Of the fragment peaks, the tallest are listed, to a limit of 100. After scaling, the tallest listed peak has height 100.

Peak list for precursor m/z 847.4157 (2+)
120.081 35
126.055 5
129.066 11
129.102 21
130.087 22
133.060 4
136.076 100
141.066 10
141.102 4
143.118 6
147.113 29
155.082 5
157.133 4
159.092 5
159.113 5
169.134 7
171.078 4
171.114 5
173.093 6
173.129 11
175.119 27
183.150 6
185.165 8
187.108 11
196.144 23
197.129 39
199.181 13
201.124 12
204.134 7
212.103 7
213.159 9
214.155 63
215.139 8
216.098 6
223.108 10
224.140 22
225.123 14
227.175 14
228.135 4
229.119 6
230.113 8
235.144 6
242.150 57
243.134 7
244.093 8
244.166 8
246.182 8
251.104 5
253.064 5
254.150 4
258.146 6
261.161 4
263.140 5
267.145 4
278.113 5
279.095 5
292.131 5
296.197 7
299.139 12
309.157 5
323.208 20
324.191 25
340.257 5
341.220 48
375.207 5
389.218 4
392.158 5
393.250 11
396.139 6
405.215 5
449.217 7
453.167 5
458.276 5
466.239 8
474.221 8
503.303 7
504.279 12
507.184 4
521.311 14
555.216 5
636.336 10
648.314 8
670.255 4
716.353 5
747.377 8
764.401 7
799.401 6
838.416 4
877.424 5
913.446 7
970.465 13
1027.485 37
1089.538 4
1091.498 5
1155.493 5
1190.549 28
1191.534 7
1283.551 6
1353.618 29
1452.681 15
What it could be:
  QLVYYGGNYDQFVK, probability 99%
Modified residues: none | Chemical formula: C80H112N18O23 | Theoretical neutral mass: 1692.8148 Da | Precursor mass error: +1.2 ppm | Backbone bonds with an ion: 12 of 13
Annotated peaks:
  147.113 y1
  246.182 y2
  393.250 y3
  521.311 y4
  636.336 y5
  799.401 y6
  913.446 y7
  970.465 y8
  1027.485 y9
  1190.549 y10
  1353.618 y11
  1452.681 y12
  242.150 b2
  341.220 b3
  504.279 b4
  129.102 y1-H2O
  130.087 y1-NH3
  503.303 y4-H2O
  224.140 b2-H2O
  225.123 b2-NH3
  323.208 b3-H2O
  324.191 b3-NH3
  877.424 b8-H2O
  214.155 a2
  838.416 parent-H2O++
  185.165 internal LV-CO
  213.159 internal LV
  216.098 internal DQ-CO
  235.144 internal VY-CO
  244.093 internal DQ
  263.140 internal VY
  278.113 internal NY
  375.207 internal QFV
  392.158 internal YGGN
  120.081 imm F
  136.076 imm Y

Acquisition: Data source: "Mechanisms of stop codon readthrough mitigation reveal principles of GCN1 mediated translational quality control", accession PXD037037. Organisms in this study: Caenorhabditis elegans and Homo sapiens. Proteolysis: trypsin. Instrument: Q Exactive HF, HCD.